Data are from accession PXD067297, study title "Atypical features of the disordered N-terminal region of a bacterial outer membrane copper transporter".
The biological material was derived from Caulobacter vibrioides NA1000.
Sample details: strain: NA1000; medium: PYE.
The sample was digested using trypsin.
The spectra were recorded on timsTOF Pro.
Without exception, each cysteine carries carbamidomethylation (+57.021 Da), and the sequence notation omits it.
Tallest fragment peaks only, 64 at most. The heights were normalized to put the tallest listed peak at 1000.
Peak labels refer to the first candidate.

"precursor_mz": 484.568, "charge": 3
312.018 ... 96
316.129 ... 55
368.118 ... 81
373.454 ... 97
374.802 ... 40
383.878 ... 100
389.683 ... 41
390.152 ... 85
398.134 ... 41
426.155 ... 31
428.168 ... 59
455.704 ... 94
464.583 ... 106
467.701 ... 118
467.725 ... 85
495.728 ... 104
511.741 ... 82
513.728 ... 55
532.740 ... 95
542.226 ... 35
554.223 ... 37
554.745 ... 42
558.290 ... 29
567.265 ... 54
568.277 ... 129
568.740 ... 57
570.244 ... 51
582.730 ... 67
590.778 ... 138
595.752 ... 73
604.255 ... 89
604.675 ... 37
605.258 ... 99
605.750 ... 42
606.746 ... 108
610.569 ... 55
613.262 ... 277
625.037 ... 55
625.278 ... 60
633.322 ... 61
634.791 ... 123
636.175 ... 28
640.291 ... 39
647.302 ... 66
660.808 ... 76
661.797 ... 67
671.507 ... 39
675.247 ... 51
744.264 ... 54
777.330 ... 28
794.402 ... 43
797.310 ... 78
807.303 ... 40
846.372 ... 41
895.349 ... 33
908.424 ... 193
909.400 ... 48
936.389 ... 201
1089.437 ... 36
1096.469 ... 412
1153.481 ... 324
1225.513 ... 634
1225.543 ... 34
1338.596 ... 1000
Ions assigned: nothing assigned
Suggested sequence: not identified
Observed mass: 1450.682 Da